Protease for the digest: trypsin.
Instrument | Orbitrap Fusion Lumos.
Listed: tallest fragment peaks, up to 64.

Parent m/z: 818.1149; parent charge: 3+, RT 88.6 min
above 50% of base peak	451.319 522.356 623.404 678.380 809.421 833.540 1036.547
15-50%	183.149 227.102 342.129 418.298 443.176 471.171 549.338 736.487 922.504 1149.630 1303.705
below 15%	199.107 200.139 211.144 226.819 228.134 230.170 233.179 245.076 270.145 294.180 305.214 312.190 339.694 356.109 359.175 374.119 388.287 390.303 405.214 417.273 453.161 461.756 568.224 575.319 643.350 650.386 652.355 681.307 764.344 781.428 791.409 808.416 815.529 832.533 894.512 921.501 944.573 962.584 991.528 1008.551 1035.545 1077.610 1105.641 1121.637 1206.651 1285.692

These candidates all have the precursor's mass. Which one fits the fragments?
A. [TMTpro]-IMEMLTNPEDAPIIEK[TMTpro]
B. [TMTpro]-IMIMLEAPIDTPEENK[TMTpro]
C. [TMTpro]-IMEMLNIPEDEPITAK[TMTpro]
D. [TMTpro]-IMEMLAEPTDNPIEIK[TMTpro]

Option C, [TMTpro]-IMEMLNIPEDEPITAK[TMTpro]. Tally of matched b and y ions: 6 for A, 3 for B, 18 for C and 6 for D.

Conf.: 99%
Peak assignments: internal IP-CO = 183.15; internal PE-CO = 199.11; internal LN-CO = 200.14; internal IP = 211.14; internal PE = 227.10; internal LN = 228.13; internal ED = 245.08; internal PIT-H2O = 294.18; tag ion = 305.21; internal PIT = 312.19; internal PED = 342.13; internal EDE-H2O = 356.11; internal MLN = 359.18; internal EDE = 374.12; a1+ = 390.30; y5++ = 417.27; b1+ = 418.30; y1+ = 451.32; internal PEDE = 471.17; y2+ = 522.36; b2+ = 549.34; internal PEDEP = 568.22; y3+ = 623.40; y9-H2O++ = 643.35; a3+ = 650.39; y9++ = 652.36; b3+ = 678.38; internal PEDEPI = 681.31; y4+ = 736.49; a4+ = 781.43; b4-H2O+ = 791.41; b4+ = 809.42; y5-H2O+ = 815.53; y5+ = 833.54; a5+ = 894.51; b5+ = 922.50; y6-H2O+ = 944.57; y6+ = 962.58; a6+ = 1008.55; b6+ = 1036.55; y7+ = 1077.61; a7+ = 1121.64; b7+ = 1149.63; y8+ = 1206.65; y9-H2O+ = 1285.69; y9+ = 1303.71